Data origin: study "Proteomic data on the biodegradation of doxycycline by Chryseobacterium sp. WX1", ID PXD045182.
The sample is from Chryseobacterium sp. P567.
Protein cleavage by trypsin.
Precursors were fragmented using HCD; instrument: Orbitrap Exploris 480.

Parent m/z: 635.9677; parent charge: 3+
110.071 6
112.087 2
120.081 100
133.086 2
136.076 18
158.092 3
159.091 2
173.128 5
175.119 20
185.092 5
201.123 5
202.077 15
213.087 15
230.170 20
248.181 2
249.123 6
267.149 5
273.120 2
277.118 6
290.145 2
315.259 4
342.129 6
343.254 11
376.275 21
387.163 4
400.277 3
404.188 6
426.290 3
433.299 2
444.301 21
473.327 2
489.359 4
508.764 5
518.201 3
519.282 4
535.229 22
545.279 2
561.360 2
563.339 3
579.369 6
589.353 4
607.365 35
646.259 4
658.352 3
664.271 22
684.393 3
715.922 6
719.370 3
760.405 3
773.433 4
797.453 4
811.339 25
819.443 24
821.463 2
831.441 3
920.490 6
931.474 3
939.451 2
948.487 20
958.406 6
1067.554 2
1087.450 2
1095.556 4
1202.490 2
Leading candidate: (+229.16)-ITYPDEFFEMNDR (confidence 99%)
Mods: a TMT 6/10/11-plex tag on the N-terminus
Elemental formula: C83[13C]4H125N18[15N]O27S
Error: -0.3 ppm
Intensity explained: 78%
Backbone bonds with an ion: 11 of 12
Peptide ends: one end was not made by the enzyme
Order not shown by the fragments: P4-D5
Fragment ions:
* 175.119 = y1
* 290.145 = y2
* 404.188 = y3
* 535.229 = y4
* 664.271 = y5
* 811.339 = y6
* 958.406 = y7
* 1087.450 = y8
* 343.254 = b1
* 444.301 = b2
* 607.365 = b3
* 819.443 = b5
* 948.487 = b6
* 1095.556 = b7
* 158.092 = y1-NH3
* 273.120 = y2-NH3
* 387.163 = y3-NH3
* 518.201 = y4-NH3
* 646.259 = y5-H2O
* 426.290 = b2-H2O
* 589.353 = b3-H2O
* 315.259 = a1
* 579.369 = a3
* 920.490 = a6
* 1067.554 = a7
* 185.092 = PD-CO internal
* 213.087 = PD internal
* 249.123 = EF-CO internal
* 277.118 = EF internal
* 342.129 = PDE internal
* 112.087 = R-NH3 immonium
* 120.081 = F immonium
* 136.076 = Y immonium
* 230.170 = whole tag